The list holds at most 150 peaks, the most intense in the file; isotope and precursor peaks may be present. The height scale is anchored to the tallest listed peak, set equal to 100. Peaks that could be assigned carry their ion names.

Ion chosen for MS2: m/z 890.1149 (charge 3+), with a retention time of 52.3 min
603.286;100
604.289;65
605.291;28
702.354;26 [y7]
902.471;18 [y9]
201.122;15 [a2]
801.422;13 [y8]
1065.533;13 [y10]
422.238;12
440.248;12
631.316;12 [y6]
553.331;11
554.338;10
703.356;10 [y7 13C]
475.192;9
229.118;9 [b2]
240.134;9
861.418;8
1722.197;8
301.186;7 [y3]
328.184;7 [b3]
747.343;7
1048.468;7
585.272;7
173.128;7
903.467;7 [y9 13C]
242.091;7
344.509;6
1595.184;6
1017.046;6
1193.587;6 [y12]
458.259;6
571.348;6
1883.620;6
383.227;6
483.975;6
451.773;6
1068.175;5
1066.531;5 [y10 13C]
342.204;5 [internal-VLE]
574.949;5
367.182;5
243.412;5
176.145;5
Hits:
  EVVLEVVEHDPQTGAYTVASGWGPK, 90%
Modifications: none
Chemical formula: C120H182N30O39
Theoretical neutral mass: 2667.3180 Da
Precursor error: +1.8 ppm
Explained intensity: 28%
Protein: Deazaflavin-dependent nitroreductase family protein (MSMEI_1937, I7FI08)
Protein positions: 52-76
Species: Mycolicibacterium smegmatis
Order not fixed by the main ion series: E1-V2, L4-T13, G14-A15, S20-W22, G23-K25

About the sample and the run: This one is from Mycolicibacterium smegmatis. Experimental condition: material: cells; genotype: ApeB-FLAG; treatment: anhydrotetracycline induction; dose: 10 ng/mL anhydrotetracycline; time: exponential phase (6 h); medium: Middlebrook 7H9 with 0.2% glycerol and 0.05% Tween 80; extract: anti-FLAG immunoprecipitation eluate. Protein digestion was performed with trypsin. Instrument: Orbitrap Fusion Lumos (fragmentation by HCD).